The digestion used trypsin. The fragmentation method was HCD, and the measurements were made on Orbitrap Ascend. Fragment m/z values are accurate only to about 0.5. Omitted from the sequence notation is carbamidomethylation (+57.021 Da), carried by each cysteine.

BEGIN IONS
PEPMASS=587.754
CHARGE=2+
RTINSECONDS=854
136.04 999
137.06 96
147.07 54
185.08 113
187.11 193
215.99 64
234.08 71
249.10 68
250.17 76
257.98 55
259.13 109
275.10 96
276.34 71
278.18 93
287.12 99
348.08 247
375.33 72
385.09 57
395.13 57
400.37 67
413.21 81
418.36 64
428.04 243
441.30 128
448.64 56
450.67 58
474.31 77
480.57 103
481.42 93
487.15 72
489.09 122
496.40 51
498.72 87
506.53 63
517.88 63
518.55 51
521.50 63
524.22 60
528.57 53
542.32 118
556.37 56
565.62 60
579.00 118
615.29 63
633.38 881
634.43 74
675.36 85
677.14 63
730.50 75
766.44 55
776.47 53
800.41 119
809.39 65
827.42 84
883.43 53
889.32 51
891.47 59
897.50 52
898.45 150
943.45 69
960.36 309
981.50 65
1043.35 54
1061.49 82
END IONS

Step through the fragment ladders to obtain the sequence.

The precursor ion (m/z 587.754, charge 2+) has a neutral mass of 1173.493 Da.

y series (read from the C-terminus; start 19.018, water plus a proton):
y 413.21: +394.19 = a gap (residues unknown)
y 542.32: +129.11 = E
y 800.41: +258.09 = a mass that would fit E + E
y 960.36: +159.95 = C(+57.02)
y 1061.49: +101.13 = T
Last y ion to whole peptide (MH+): 113.01 = L/I

b ions in order from the N-terminus, measured from a proton (1.007):
b 375.33: +374.32 = a gap (residues unknown)
b 633.38: +258.05 = a mass that would fit E + E
b 891.47: +258.09 = a mass that would fit E + E
Final b -> MH+ less water: 265.02 = possibly H + K/Q (order not shown)

b 891.47 plus y 413.21 differs from the neutral mass plus two protons by 129.17 = E

From these steps alone: LTC<gap 258.05>EE<gap 265.02>. Read L as L or I.

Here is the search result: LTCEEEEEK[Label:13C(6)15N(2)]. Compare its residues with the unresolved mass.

- EE: calculated 258.085, observed 258.05
- EK[Label:13C(6)15N(2)]: calculated 265.152, observed 265.02
Its calculated mass is 1173.495 Da, and the precursor gives 1173.493.

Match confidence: confident
Fragment ions:
633.38 → b5
960.36 → y7
187.11 → a2
800.41 → y6
542.32 → y4
579.00 → precursor-H2O^2
1061.49 → y8
413.21 → y3
634.43 → b5 M+1
375.33 → b3
943.45 → y7-NH3
615.29 → b5-H2O
524.22 → y4-H2O
891.47 → b7